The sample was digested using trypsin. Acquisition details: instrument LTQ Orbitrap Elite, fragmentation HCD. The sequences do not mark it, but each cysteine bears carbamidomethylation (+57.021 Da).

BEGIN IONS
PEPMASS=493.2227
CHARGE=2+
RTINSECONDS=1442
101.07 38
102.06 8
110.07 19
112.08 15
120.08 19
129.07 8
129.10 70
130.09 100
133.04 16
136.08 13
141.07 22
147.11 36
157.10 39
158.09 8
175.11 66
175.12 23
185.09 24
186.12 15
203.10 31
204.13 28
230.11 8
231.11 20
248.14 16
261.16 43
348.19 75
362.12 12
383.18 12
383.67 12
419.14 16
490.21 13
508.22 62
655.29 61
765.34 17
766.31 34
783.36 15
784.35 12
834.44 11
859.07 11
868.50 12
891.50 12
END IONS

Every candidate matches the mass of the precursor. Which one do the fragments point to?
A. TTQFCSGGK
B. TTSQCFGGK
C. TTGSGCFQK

A, namely TTQFCSGGK.

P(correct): 99%
Fragment ions: {"Imm-Q": 101.07, "Imm-F": 120.08, "y1-H2O": 129.10, "y1-NH3": 130.09, "Imm-C(cam)": 133.04, "y1": 147.11, "a2": 175.11, "b2-H2O": 185.09, "y2-H2O": 186.12, "b2": 203.10, "y2": 204.13, "int. TQ": 230.11, "y3": 261.16, "y4": 348.19, "int. CSGG": 362.12, "y5-H2O": 490.21, "y5": 508.22, "y6": 655.29, "y7-H2O": 765.34, "y7-NH3": 766.31}